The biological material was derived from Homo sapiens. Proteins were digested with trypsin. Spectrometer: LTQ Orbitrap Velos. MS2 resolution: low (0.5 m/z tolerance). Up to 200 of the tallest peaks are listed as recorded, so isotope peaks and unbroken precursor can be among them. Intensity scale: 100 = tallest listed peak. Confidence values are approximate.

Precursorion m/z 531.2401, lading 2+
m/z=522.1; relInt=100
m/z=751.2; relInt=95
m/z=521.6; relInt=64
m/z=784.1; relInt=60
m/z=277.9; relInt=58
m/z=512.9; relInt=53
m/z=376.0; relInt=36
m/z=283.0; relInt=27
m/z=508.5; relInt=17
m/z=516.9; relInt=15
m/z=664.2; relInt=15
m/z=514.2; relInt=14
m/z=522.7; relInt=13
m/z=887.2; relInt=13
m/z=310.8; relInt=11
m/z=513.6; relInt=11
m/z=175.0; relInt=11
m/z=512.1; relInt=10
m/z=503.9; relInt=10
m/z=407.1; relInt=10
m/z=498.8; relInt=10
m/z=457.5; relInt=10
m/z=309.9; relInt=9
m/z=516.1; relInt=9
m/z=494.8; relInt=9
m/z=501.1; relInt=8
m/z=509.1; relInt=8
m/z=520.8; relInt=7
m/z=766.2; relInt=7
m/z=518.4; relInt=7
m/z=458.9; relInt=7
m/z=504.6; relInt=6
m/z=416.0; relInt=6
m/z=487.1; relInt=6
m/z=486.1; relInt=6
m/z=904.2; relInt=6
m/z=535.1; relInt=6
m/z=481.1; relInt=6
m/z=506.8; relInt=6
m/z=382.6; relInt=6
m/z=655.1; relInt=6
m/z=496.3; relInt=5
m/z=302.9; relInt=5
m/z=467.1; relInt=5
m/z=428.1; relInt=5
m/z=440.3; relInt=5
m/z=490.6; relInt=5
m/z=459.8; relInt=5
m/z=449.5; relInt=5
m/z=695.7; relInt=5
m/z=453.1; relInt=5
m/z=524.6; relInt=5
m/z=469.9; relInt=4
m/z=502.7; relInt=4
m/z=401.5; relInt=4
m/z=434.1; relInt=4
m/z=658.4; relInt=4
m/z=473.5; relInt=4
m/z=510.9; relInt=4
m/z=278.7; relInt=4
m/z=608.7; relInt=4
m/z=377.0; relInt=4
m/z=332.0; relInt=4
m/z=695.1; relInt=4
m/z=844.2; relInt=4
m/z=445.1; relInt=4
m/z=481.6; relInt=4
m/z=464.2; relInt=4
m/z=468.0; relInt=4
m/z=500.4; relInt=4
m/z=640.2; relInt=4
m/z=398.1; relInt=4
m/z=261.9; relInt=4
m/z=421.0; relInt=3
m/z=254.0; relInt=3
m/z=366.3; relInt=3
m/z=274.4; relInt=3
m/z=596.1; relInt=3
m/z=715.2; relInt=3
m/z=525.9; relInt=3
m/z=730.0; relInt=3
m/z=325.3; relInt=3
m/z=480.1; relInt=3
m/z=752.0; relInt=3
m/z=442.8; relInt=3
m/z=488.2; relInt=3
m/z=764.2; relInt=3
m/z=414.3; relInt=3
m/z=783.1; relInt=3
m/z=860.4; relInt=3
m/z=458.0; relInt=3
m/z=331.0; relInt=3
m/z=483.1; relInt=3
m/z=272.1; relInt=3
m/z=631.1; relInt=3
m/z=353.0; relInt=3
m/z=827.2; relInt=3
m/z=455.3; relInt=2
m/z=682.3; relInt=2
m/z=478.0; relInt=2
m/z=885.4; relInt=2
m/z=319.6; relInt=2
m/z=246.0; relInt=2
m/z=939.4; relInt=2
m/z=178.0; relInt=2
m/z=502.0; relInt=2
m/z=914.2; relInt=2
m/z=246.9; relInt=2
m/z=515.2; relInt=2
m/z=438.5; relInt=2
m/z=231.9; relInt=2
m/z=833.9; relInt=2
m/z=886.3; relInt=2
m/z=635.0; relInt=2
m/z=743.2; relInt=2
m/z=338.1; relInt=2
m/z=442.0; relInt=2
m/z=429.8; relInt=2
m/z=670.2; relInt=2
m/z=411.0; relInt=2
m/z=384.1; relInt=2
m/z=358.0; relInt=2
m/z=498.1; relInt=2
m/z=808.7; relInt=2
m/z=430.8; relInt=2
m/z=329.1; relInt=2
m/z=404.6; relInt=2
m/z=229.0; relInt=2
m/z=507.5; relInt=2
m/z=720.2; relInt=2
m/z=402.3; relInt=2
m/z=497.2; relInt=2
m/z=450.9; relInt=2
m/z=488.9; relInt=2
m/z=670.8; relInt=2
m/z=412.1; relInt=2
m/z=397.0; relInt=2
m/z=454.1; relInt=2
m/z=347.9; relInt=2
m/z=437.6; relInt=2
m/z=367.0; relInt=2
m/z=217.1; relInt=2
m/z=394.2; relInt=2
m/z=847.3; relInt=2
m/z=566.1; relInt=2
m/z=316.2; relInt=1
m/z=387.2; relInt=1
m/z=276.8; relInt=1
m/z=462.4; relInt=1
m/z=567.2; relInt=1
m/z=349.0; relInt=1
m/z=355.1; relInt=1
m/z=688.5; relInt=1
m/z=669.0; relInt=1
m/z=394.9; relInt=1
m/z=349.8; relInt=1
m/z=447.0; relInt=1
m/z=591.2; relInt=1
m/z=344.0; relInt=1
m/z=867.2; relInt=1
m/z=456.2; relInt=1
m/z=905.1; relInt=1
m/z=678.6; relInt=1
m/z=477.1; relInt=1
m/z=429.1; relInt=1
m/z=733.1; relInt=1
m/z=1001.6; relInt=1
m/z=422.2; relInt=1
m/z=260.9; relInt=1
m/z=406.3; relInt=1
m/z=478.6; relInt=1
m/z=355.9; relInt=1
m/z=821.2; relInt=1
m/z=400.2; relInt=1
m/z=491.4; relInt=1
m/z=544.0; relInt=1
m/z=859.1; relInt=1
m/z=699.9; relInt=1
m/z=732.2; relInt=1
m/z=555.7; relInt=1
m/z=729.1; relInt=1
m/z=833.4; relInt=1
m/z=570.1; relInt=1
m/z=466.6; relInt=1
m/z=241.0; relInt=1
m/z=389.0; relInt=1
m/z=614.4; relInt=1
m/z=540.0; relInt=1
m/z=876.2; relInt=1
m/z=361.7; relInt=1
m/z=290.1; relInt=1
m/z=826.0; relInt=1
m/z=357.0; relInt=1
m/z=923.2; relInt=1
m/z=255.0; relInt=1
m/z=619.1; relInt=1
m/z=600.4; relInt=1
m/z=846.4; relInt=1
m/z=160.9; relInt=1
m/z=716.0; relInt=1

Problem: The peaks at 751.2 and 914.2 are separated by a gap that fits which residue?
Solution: They sit 163.0 apart, and that matches tyrosine (Y) (residue mass 163.1).

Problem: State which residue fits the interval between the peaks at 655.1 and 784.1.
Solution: The gap comes to 129.0. The residue that fits is glutamate (E), residue mass 129.0.

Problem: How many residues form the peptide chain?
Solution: The peptide has 8 residues.

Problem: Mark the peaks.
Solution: 175.0 y1, 277.9 y2, 283.0 a2, 310.8 b2, 376.0 y6++, 398.1 b3, 407.1 y3, 457.5 y7++, 509.1 b4-H2O, 522.1 prec-H2O++, 535.1 y4, 655.1 b5, 664.2 y5, 751.2 y6, 752.0 y6 iso1, 766.2 b6-H2O, 784.1 b6, 887.2 b7, 914.2 y7

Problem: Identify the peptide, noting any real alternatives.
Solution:
1. FYSEKECR (prob. 99%)

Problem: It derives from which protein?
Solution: Protein AMBP (AMBP, P02760), residues 327 to 334.

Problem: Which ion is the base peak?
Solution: m/z 522.1 is assigned as prec-H2O++, that is, the whole peptide after loss of water.

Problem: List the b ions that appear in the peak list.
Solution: b2, b3, b5, b6 and b7.